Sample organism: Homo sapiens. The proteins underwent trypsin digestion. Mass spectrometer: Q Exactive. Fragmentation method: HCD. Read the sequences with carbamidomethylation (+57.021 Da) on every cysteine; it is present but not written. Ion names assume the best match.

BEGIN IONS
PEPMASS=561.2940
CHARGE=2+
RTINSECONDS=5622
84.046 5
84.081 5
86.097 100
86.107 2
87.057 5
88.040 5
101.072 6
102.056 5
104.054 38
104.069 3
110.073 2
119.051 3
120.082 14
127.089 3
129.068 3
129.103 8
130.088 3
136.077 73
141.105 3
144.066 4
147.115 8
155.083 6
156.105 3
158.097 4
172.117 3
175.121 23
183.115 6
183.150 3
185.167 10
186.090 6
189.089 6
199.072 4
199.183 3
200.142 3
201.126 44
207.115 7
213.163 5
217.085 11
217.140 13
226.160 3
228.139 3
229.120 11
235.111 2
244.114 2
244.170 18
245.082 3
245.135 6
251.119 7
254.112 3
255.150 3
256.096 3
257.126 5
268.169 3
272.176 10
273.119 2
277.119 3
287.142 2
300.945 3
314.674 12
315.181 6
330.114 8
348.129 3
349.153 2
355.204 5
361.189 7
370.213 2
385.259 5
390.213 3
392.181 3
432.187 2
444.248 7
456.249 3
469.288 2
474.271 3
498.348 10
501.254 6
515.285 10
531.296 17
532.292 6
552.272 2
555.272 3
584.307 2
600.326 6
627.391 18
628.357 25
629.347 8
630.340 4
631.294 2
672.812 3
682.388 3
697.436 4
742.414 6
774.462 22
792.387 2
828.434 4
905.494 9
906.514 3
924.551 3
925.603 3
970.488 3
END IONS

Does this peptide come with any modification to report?
No, none to report.

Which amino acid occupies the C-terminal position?
Residue: arginine (R).

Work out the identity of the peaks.
ion	m/z
y1	175.12
y2	272.18
y3	385.26
y4	498.35
y5	627.39
y6	774.46
y7	905.49
b2	217.09
b3	348.13
y1-NH3	158.10
y2-NH3	255.15
y7-H2O++	444.25
b2-H2O	199.07
b3-H2O	330.11
a1	88.04
a2	189.09
imm E-H2O	84.05
imm L/I	86.10
imm E	102.06
imm M	104.05
imm F	120.08

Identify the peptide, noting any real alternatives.
DTMFELLPR 99%

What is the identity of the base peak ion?
The ion observed at m/z 86.097 is imm L/I. It represents the immonium ion of leucine or isoleucine.

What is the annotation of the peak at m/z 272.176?
m/z 272.176 is y2: the last 2 residues (PR), charge 1+.

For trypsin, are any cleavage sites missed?
Zero missed sites.